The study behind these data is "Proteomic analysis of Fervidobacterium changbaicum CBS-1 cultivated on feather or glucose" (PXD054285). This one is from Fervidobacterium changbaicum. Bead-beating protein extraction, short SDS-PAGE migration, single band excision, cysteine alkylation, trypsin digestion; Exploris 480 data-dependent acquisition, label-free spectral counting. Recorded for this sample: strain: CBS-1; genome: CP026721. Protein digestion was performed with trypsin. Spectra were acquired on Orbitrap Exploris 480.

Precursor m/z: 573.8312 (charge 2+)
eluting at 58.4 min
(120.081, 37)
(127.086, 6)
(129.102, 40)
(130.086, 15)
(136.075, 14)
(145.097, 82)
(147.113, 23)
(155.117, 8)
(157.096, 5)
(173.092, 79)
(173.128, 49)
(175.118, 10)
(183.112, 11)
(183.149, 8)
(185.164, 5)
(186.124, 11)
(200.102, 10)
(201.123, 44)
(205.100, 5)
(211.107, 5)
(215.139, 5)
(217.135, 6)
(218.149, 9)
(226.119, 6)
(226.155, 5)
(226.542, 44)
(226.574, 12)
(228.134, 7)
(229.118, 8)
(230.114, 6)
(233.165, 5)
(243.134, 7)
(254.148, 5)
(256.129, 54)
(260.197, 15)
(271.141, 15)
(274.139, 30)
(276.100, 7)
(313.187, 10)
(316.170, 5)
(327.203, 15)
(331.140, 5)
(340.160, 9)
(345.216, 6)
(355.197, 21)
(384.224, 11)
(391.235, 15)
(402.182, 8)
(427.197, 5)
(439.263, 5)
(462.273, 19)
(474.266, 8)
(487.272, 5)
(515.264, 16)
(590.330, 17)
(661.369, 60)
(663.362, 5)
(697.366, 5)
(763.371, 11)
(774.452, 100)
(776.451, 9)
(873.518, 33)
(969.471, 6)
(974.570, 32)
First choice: TATVLAQAMIK [99%]
PTMs: none
Calculated monoisotopic mass: 1145.6478 Da
Intensity explained: 70%
Bond coverage: 9 of 10
Order not shown by the fragments: T1-A2
Identified fragments:
774.45 → y(7)
145.10 → a(2)
173.09 → b(2)
661.37 → y(6)
256.13 → b(3)-18
173.13 → internal-TV-28
201.12 → internal-TV
129.10 → y(1)-18
873.52 → y(8)
974.57 → y(9)
274.14 → b(3)
147.11 → y(1)
355.20 → b(4)-18
462.27 → y(4)
590.33 → y(5)
271.14 → internal-AQA
391.24 → y(3)
130.09 → y(1)-17
260.20 → y(2)
183.11 → internal-TV-18
384.22 → internal-LAQA
200.10 → internal-AQ
313.19 → internal-LAQ
402.18 → internal-AQAM
331.14 → internal-QAM
316.17 → internal-AMI